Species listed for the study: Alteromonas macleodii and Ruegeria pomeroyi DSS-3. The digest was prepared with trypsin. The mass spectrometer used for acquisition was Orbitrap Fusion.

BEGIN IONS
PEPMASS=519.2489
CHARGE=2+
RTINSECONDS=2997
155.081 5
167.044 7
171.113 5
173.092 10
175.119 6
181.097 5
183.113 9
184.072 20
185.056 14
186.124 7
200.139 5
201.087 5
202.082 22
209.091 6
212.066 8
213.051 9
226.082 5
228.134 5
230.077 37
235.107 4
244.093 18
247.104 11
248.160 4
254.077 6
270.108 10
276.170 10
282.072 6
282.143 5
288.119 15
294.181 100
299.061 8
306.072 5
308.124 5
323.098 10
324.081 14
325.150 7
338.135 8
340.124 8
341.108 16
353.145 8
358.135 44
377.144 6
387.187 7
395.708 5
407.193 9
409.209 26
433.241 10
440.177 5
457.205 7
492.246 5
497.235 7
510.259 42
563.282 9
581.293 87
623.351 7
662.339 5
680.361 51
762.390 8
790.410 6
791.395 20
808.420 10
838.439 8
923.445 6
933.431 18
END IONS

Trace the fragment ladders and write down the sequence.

The precursor ion (m/z 519.2489, charge 2+) has a neutral mass of 1036.483 Da.

y-ion ladder, read starting at the C-terminus, from H2O plus a proton (19.018):
y2 294.181: +275.163 = a gap, perhaps F + K
y3 409.209: +115.028 = D
y4 510.259: +101.050 = T
y5 581.293: +71.034 = A
y6 680.361: +99.068 = V
y7 808.420: +128.059 = Q
y8 923.445: +115.025 = D
Remainder from the last y ion to MH+: 114.05 = N

b series from the N-terminal end, starting value H+ (1.007):
b2 230.077: +229.070 = a gap, perhaps D + N
b3 358.135: +128.058 = Q
b4 457.205: +99.070 = V

The steps fix NDQVATD[275.163 Da], where a mass stands for residues that they leave open.

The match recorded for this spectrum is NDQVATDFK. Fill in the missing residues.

275.163 Da is FK, whose residues add up to 275.163.
Whole peptide: calculated 1036.483 Da, measured 1036.483.

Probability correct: 99%
Annotated peaks:
y2+ 294.181
y3+ 409.209
y4+ 510.259
y5+ 581.293
y6+ 680.361
y7+ 808.420
y8+ 923.445
b2+ 230.077
b3+ 358.135
b4+ 457.205
y2-H2O+ 276.170
y4-H2O+ 492.246
y5-H2O+ 563.282
y5-H2O++ 282.143
y7-H2O+ 790.410
y7-NH3+ 791.395
y7-H2O++ 395.708
b2-H2O+ 212.066
b2-NH3+ 213.051
b3-H2O+ 340.124
b3-NH3+ 341.108
b4-NH3+ 440.177
a2+ 202.082
internal-AT-H2O 155.081
internal-VA 171.113
internal-AT 173.092
internal-QV-CO 200.139
internal-QV 228.134
internal-DQ 244.093
internal-ATD-H2O 270.108
internal-ATD 288.119
internal-VATD 387.187